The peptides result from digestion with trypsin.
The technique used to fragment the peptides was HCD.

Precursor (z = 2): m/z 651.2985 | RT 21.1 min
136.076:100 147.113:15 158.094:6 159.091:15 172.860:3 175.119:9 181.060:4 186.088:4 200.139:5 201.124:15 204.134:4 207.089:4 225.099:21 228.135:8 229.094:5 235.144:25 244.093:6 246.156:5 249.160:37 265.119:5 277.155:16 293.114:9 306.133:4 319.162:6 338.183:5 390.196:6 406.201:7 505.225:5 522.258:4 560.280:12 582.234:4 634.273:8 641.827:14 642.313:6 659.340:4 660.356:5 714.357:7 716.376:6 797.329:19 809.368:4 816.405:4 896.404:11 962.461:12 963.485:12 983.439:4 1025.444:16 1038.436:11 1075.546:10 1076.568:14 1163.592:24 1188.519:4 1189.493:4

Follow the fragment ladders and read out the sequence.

The 2+ precursor ion, m/z 651.2985, has neutral mass 1300.582 Da.

Reading from the C-terminal end, the y series starts at water plus a proton (19.018):
y1 147.113: +128.095 = K
y3 390.196: +243.083 = maybe D + Q, or E + N, or G + W; order not shown
y4 505.225: +115.029 = D
y5 634.273: +129.048 = E
y6 797.329: +163.056 = Y
y7 896.404: +99.075 = V
y8 1025.444: +129.040 = E
y9 1188.519: +163.075 = Y
Spacing between the final y ion and MH+: 113.07 = L/I

b series, reading in from the N-terminus, initial value a proton (1.007):
b2 277.155: +276.148 = maybe L/I + Y; order not shown
b3 406.201: +129.046 = E

Sequence with mass gaps: LYEVYED<243.083>K. L stands for leucine or isoleucine, which have the same mass.

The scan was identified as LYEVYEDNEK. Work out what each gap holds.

The gap of 243.083 is NE, calculated 243.086.
Its calculated mass is 1300.582 Da, and the precursor gives 1300.582.

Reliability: 99%
Identified fragments: 136.076 immonium Y, 147.113 y1, 244.093 internal NE, 249.160 a2, 265.119 internal YE-28, 277.155 b2, 293.114 internal YE, 390.196 y3, 406.201 b3, 505.225 y4, 634.273 y5, 797.329 y6, 896.404 y7, 1025.444 y8, 1188.519 y9